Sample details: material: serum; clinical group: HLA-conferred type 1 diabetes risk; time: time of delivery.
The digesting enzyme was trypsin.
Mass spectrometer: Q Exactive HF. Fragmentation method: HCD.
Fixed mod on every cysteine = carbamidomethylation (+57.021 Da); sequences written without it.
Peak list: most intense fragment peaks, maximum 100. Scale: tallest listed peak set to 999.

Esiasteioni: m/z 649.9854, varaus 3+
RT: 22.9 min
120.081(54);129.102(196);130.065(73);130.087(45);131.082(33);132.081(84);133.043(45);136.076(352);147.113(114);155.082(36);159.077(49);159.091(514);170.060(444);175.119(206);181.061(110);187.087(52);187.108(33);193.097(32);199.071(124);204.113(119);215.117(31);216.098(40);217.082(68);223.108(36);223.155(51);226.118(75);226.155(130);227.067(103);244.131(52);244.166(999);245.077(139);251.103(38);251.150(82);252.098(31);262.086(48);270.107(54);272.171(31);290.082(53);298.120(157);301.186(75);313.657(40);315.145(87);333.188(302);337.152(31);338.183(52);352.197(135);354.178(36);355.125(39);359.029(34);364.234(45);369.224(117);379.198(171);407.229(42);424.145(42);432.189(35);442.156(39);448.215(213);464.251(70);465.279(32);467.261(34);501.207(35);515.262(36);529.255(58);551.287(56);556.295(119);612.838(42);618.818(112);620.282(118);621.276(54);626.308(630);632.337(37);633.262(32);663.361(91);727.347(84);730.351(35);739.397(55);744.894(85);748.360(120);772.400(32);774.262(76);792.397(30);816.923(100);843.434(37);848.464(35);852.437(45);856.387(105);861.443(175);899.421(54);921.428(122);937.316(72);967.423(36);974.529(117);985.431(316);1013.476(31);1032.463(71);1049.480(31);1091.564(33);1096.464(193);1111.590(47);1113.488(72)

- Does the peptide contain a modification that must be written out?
  Nope.

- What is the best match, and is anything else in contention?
  1. EDAGSYTLHIIKGDDGTR (confident)

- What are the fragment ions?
  136.076: Y immonium; 175.119: y1; 216.098: y4-NH3 2+; 217.082: a2; 227.067: b2-H2O; 245.077: b2; 333.188: y3; 352.197: internal TLH; 355.125: b4-H2O; 364.234: internal LHI; 442.156: b5-H2O; 448.215: y4; 465.279: internal TLHI; 515.262: internal YTLH; 556.295: y10 2+; 612.838: y11 2+; 663.361: y12 2+; 730.351: y7-H2O; 744.894: y13 2+; 748.360: y7; 816.923: y15 2+; 843.434: y8-H2O; 852.437: y16 2+; 861.443: y8; 974.529: y9; 1111.590: y10

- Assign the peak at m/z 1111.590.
  The ion y10 accounts for m/z 1111.590: the last 10 residues (HIIKGDDGTR), charge 1+.

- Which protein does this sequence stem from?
  Pregnancy-specific beta-1-glycoprotein 1 (PSG1, P11464), residues 115 to 132.

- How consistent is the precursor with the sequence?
  The theoretical value, m/z 649.9851, yields a relative error of +0.5 ppm.

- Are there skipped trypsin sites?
  1, located after K12.